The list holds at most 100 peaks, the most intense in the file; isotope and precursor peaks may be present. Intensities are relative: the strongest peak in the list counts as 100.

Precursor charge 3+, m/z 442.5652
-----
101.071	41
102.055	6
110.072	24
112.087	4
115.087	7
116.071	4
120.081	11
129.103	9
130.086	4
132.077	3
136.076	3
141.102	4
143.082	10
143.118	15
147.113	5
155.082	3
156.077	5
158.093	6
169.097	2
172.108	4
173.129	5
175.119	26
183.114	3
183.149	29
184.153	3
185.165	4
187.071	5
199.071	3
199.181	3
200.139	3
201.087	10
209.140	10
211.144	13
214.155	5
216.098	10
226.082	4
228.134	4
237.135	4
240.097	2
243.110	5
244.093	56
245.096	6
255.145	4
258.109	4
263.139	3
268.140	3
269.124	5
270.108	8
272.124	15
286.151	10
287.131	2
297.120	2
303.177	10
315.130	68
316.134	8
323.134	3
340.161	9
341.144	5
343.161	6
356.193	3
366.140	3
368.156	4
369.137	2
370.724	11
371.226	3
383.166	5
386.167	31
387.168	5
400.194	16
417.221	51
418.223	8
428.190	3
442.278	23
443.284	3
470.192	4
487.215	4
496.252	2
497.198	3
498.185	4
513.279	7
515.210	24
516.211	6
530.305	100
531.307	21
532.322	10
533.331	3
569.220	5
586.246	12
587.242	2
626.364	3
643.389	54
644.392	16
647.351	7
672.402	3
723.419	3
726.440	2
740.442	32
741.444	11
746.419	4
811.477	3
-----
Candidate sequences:
  [+57.0215]-ADAAEAPLLNQR (low)
  AD[+57.0215]AAEAPLLNQR (very low)
The doubt is over which residue is modified.
Observed mass: 1324.674 Da
Peak assignments (first sequence):
- 175.119: y1
- 303.177: y2
- 417.221: y3
- 530.305: y4
- 643.389: y5
- 740.442: y6
- 370.724: y6++
- 811.477: y7
- 244.093: b2
- 315.130: b3
- 386.167: b4
- 515.210: b5
- 586.246: b6
- 158.093: y1-NH3
- 286.151: y2-NH3
- 400.194: y3-NH3
- 513.279: y4-NH3
- 626.364: y5-NH3
- 723.419: y6-NH3
- 226.082: b2-H2O
- 297.120: b3-H2O
- 368.156: b4-H2O
- 497.198: b5-H2O
- 101.071: a1
- 216.098: a2
- 487.215: a5
- 115.087: int. AA-CO
- 141.102: int. AP-CO
- 143.082: int. AA
- 169.097: int. AP
- 183.149: int. PL-CO
- 187.071: int. DA
- 200.139: int. LN-CO
- 201.087: int. AE
- 211.144: int. PL
- 228.134: int. LN
- 243.110: int. NQ
- 258.109: int. DAA
- 272.124: int. AAE
- 343.161: int. AAEA
- 356.193: int. LNQ
- 102.055: imm(E)
- 112.087: imm(R-NH3)
- 184.153: int. PL-CO M+1
- 245.096: b2 M+1
- 316.134: b3 M+1
- 371.226: y6++ M+1
- 387.168: b4 M+1
- 418.223: y3 M+1
- 516.211: b5 M+1
- 531.307: y4 M+1
- 644.392: y5 M+1
- 741.444: y6 M+1

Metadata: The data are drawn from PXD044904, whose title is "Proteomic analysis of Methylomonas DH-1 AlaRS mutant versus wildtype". Material from Methylomonas sp. was analysed. Sample conditions: strain: DH-1; material: cells; medium: nitrate mineral salts medium with 20% methane. The protease here was trypsin. Mass spectrometer Q Exactive Plus, fragmentation HCD.